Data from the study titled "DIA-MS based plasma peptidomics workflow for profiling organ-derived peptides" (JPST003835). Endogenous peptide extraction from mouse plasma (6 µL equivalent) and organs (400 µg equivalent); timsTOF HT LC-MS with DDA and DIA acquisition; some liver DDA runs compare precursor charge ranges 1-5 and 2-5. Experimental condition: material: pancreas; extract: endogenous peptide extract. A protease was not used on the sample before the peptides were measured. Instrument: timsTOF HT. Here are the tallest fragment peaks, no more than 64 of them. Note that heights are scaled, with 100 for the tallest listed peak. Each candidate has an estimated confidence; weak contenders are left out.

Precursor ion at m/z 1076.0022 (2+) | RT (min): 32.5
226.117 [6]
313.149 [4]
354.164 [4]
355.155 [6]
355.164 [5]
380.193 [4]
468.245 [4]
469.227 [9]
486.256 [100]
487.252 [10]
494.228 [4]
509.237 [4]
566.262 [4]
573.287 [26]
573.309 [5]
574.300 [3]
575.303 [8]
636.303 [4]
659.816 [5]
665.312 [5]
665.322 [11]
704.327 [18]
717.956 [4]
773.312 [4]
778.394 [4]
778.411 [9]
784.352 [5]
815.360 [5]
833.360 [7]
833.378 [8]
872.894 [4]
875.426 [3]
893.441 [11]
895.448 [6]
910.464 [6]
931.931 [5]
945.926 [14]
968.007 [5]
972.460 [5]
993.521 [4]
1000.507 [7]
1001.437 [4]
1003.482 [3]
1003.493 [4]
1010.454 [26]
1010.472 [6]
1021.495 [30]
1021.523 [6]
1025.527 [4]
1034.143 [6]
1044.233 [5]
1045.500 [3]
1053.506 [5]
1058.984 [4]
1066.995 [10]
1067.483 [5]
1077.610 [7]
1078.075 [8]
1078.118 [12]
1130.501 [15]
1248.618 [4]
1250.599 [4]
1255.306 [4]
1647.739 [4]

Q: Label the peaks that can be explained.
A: y4 486.256; y5 573.287; y6 704.327; y7 833.378; y10 1130.501; b3 380.193; b4 509.237; b5 566.262; b6 665.322; b7 778.411; b8 893.441; b9 1021.495; b12++ 659.816; b17++ 945.926; b18++ 1010.454; y4-H2O 468.245; y4-NH3 469.227; y7-H2O 815.360; b8-H2O 875.426; b9-H2O 1003.482; b15-H2O 1647.739; b16-H2O++ 872.894; b18-H2O++ 1001.437; precursor-H2O++ 1066.995; precursor-NH3++ 1067.483; int. QP 226.117; int. SPQ 313.149; int. QPE 355.164

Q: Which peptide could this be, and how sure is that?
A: EHLEGVIDQPEAEMSPQEL (0.99)

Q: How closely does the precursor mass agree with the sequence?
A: The calculated m/z is 1075.9992, so the error is +2.8 ppm.

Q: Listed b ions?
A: b3, b4, b5, b6, b7, b8, b9, b12, b17 and b18.

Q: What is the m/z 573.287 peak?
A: m/z 573.287: y5, the last 5 residues (SPQEL), charge 1+.

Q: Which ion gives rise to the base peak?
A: You are looking at y4 at m/z 486.256, which corresponds to the last 4 residues (PQEL), charge 1+.